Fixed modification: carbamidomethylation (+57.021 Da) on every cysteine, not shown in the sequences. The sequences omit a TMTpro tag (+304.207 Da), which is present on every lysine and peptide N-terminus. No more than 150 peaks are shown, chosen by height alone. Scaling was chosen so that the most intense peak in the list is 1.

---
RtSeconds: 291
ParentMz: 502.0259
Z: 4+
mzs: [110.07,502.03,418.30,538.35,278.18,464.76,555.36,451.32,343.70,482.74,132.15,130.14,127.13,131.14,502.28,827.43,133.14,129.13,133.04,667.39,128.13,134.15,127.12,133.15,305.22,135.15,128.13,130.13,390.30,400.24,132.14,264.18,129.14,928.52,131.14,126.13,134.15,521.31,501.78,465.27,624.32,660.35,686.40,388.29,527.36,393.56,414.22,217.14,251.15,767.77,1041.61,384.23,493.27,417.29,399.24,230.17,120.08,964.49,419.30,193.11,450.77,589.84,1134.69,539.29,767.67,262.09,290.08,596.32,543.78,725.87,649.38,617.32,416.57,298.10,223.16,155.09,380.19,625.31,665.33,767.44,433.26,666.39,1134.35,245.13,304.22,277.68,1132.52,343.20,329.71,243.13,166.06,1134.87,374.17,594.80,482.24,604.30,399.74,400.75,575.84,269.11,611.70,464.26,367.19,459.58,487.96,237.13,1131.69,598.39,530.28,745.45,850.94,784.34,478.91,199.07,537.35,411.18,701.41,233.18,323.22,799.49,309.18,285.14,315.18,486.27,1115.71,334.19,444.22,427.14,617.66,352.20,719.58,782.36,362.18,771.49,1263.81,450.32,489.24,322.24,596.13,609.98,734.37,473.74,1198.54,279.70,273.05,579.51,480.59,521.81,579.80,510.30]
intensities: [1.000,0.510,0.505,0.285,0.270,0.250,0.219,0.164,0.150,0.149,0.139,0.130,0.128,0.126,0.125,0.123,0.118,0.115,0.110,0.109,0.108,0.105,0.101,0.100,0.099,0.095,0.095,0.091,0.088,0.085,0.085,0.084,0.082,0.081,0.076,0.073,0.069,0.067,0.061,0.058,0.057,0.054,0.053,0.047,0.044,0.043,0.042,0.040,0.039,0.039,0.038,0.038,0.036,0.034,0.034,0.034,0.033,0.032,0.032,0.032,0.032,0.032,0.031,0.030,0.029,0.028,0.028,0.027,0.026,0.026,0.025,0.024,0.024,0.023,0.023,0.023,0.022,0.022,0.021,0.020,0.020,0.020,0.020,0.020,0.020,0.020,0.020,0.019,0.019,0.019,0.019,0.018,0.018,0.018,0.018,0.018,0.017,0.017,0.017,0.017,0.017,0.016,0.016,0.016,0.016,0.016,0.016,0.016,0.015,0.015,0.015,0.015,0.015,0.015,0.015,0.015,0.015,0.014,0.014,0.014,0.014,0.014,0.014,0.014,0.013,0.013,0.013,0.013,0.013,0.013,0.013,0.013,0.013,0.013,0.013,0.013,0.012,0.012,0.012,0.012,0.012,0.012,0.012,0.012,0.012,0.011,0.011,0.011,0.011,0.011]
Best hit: LHMLELHCESK
Certainty: almost certain
Modifications: only the fixed ones
Formula: C75[13C]14H147N19[15N]4O24S2
Precursor error: -1.8 ppm
Bond coverage: 10 of 10
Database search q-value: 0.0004
Species: Homo sapiens
Explained peaks:
ion	m/z
H immonium	110.07
reporter	126.13
reporter	127.12
reporter	127.13
reporter	128.13
reporter	128.13
reporter	129.13
reporter	129.14
reporter	130.13
reporter	130.14
reporter	131.14
reporter	131.14
reporter	132.14
reporter	132.15
C(cam) immonium	133.04
reporter	133.14
reporter	133.15
reporter	134.15
reporter	134.15
reporter	135.15
internal ML-CO	217.14
internal LH-CO	223.16
internal LE	243.13
internal ML	245.13
internal LH	251.15
internal CE-CO	262.09
internal HM	269.11
b2(2+)	278.18
internal CE	290.08
internal HC	298.10
tag ion	305.22
b3(2+)	343.70
internal ELH-H2O	362.18
internal MLE	374.17
internal ELH	380.19
a1	390.30
b7(3+)	393.56
b4(2+)	400.24
b4(2+) 13C	400.75
internal LHC	411.18
y4(2+)	414.22
b1	418.30
b1 13C	419.30
internal HCE	427.14
y1	451.32
b5(2+)	464.76
b5(2+) 13C	465.27
y5-H2O(2+)	473.74
y5(2+)	482.74
internal LELH	493.27
precursor(4+)	502.03
precursor(4+) 13C	502.28
b6(2+)	521.31
b6(2+) 13C	521.81
a2	527.36
y6-H2O(2+)	530.28
b2-H2O	537.35
y2	538.35
y6(2+)	539.29
b2	555.36
b7(2+)	589.84
y7-H2O(2+)	594.80
y3-H2O	649.38
y8(2+)	660.35
y3	667.39
b3	686.40
y9(2+)	725.87
b9(2+)	734.37
y4	827.43
b5	928.52
y5	964.49
b6	1041.61

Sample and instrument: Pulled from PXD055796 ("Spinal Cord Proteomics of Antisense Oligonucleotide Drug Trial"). Material from Homo sapiens was analysed. Conditions of this sample: run type: fraction series; material: spinal cord tissue; extract: high-pH reversed-phase peptide fraction; fraction: 05. The protease used was trypsin. MS instrument: Orbitrap Astral | fragmentation: HCD.